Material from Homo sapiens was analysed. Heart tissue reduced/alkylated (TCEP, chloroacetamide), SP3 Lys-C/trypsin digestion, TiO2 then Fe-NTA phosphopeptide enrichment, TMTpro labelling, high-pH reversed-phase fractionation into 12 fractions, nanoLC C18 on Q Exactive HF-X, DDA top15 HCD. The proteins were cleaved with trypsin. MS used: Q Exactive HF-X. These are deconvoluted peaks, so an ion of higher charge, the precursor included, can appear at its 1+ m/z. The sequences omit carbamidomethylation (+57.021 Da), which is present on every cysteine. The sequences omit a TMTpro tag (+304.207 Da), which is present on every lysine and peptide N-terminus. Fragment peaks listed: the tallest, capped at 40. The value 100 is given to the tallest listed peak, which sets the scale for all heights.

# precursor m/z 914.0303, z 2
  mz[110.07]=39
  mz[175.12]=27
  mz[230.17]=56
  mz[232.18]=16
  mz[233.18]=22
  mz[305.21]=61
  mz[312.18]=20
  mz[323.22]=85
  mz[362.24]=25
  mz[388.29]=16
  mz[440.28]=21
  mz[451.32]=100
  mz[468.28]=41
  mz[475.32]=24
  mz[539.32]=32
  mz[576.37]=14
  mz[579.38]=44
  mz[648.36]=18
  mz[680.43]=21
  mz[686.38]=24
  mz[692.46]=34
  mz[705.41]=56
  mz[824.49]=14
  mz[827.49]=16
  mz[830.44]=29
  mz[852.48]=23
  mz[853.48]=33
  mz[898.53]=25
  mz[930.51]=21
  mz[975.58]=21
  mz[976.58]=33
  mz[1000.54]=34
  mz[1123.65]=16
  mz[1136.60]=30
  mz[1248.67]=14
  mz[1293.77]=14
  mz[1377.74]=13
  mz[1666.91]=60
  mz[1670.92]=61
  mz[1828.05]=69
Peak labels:
  451.32 y1 +K
  579.38 y2 +Q
  692.46 y3 +L
  975.58 y6 +PAD
  362.24 b1 +G
  475.32 b2 +L
  576.37 b3 +T
  705.41 b4 +E
  852.48 b5 +F
  1248.67 b9
  824.49 a5
  305.21 intact tag
Putative IDs:
1. GLTEFPADLQK, probability 99%
Precursor error: +1.4 ppm
Backbone bonds with an ion: 8 of 10
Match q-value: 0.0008
Protein: Leucine-rich repeat-containing protein 57 (LRRC57, Q8N9N7)
Residues: 25-35
Organism: Homo sapiens
Order taken from the database: P6-D8